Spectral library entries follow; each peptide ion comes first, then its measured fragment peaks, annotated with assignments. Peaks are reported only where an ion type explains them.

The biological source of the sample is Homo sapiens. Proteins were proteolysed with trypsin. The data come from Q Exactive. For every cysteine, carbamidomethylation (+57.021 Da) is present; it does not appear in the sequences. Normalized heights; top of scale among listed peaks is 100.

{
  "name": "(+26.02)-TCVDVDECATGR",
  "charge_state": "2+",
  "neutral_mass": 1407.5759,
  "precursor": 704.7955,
  "mzs": [1121.4833, 1022.4174, 907.3901, 808.3234, 693.2974, 564.2538, 502.1923, 404.2253, 387.1678, 333.1869, 288.0999, 260.1039, 175.1183],
  "intensities": [65, 100, 29, 44, 15, 4, 19, 2, 3, 2, 32, 19, 8],
  "ann": ["y10+", "y9+", "y8+", "y7+", "y6+", "y5+", "b4+", "y4+", "b3+", "y3+", "b2+", "a2+", "y1+"]
}
Est. probability: 85%